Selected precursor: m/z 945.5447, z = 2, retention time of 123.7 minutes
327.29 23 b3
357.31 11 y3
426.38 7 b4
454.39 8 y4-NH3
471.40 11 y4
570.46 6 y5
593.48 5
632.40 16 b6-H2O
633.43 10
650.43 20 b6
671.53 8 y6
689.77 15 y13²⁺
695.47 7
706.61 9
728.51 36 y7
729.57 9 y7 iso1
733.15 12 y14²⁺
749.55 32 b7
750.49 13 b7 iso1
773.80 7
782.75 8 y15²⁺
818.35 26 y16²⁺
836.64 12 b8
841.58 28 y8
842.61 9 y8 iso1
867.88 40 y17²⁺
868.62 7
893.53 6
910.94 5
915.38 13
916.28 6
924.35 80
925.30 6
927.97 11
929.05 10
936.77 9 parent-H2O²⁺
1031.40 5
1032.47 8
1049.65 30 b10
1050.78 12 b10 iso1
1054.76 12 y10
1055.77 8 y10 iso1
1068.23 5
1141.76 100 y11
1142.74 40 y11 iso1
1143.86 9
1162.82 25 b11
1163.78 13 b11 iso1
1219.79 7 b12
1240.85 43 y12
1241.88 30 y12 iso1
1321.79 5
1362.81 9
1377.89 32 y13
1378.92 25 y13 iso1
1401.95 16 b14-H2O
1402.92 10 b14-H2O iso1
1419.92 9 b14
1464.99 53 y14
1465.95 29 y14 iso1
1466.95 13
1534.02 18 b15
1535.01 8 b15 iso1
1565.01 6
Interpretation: (carb)-IVAVSHVSNVLGTVNPIK (confidence 80%)
Precursor neutral mass: 1889.075 Da

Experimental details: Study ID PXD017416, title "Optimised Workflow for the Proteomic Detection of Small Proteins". The origin of the sample is Bacillus subtilis subsp. subtilis str. 168. Experimental condition: strain: 168 trp+; material: cells; extract: Lys-C digest; method: LTQ Orbitrap Elite, CID. The data were collected using CID fragmentation. Expect fragment mass errors of up to 0.5 m/z.